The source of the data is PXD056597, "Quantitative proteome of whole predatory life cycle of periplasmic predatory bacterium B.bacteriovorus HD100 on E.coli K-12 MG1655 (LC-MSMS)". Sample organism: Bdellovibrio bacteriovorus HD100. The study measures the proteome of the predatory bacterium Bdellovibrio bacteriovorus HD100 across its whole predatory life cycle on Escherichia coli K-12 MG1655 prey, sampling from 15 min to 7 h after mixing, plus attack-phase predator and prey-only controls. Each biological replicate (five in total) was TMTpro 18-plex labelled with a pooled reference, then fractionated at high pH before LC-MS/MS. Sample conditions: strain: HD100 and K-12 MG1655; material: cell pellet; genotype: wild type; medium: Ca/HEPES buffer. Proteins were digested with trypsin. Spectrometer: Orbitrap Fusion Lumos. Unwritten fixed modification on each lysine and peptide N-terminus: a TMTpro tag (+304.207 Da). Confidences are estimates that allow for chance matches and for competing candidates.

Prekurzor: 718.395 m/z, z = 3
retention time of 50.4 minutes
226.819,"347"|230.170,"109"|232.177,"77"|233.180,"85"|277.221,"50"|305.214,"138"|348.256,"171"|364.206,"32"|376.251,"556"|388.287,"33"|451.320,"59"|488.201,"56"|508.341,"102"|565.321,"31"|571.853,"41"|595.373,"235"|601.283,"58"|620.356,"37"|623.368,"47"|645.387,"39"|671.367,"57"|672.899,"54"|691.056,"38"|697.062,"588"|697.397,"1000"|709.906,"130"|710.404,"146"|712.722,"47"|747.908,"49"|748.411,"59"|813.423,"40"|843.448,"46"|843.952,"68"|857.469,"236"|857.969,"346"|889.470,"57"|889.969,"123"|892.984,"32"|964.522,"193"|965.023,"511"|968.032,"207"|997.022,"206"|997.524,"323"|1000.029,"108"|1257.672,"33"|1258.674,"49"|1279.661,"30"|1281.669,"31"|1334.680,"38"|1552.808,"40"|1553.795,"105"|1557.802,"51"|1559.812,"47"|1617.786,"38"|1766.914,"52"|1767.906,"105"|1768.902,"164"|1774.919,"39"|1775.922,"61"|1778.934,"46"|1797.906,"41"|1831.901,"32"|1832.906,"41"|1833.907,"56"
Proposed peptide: APM[Oxidation]DEFKDSGK
Probability correct: 99%
Modified residues: oxidation on M3; Molecular formula: C76[13C]21H156N16[15N]6O29S; Monoisotopic mass: 2152.1656 Da; Cleavages seen: 8 of 10; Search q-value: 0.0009; Organism: Bdellovibrio bacteriovorus; Precursor neutral mass: 2152.163 Da; Residues the ladder does not order: P2-D4
Peak identities: 451.320 y(1), 508.341 y(2), 595.373 y(3), 710.404 y(4), 571.853 y(5)++, 645.387 y(6)++, 709.906 y(7)++, 889.470 y(10)++, 376.251 b(1), 857.469 y(10)-CH4SO++, 671.367 b(4)-CH4SO, 348.256 a(1), 697.062 prec-CH4SO+++, 712.722 prec-NH3+++, 305.214 cleaved tag, 697.397 prec-CH4SO+++ isotope, 857.969 y(10)-CH4SO++ isotope